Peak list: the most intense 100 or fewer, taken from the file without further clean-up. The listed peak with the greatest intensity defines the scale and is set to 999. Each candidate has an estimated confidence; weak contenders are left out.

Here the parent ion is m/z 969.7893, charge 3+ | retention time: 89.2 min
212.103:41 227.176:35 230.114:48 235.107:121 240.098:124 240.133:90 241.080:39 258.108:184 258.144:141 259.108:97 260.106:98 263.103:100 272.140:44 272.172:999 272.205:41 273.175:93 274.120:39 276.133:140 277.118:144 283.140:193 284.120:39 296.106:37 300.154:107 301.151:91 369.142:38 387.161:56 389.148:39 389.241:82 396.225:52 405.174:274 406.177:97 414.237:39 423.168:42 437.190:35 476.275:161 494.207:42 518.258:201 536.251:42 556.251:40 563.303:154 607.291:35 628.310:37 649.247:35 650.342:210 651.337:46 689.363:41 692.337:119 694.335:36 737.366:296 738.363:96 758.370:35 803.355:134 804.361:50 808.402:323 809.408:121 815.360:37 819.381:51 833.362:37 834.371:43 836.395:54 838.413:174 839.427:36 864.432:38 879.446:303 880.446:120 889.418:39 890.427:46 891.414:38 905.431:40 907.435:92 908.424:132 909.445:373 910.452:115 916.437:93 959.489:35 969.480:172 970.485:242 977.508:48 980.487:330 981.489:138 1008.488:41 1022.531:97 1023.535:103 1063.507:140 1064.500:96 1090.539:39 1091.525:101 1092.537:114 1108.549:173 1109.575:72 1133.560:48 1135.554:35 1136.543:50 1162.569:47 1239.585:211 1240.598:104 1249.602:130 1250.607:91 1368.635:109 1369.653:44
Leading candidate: EK[Carbamyl]LC[Carbamidomethyl]YVALDFEQEMQTAASSSSLEK
Certainty: 90%
Theoretical neutral mass: 2906.3314 Da | Error: +5.0 ppm | Matched intensity: 46% | Bonds covered: 16 of 24
What each peak is: y3 at 389.241, y4 at 476.275, y5 at 563.303, y6 at 650.342, y7 at 737.366, y8 at 808.402, y9 at 879.446, y10 at 980.487, y11 at 1108.549, y12 at 1239.585, y13 at 1368.635, b2 at 301.151, b3 at 414.237, b6 at 836.395, b7 at 907.435, b9 at 1135.554, y2-H2O at 258.144, y11-H2O at 1090.539, y11-NH3 at 1091.525, b2-H2O at 283.140, b2-NH3 at 284.120, b3-H2O at 396.225, b4-H2O at 556.251, b6-NH3 at 819.381, b7-H2O at 889.418, b7-NH3 at 890.427, b14-H2O²⁺ at 891.414, AAS-H2O internal at 212.103, AAS internal at 230.114, ALD internal at 300.154, QEM internal at 389.148, FEQ internal at 405.174, C[Carbamidomethyl]YV internal at 423.168, LC[Carbamidomethyl]Y internal at 437.190, C[Carbamidomethyl]YVA internal at 494.207, LC[Carbamidomethyl]YV internal at 536.251, FEQ internal+i at 406.177, y7+i at 738.363, y8+i at 809.408, y9+i at 880.446, y10+i at 981.489, y11-NH3+i at 1092.537, y12+i at 1240.598

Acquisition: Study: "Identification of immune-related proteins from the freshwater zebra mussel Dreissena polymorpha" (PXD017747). In terms of species, the sample is from Dreissena polymorpha. Hemolymph centrifuged into hemocytes (Tri-reagent extraction) and plasma (acetone precipitation); short SDS-PAGE migration, single band, trypsin digestion; nanoLC C18 90 min gradient, Q Exactive HF data-dependent Top20, spectral counting. Protein cleavage by trypsin. Recorded on Q Exactive HF.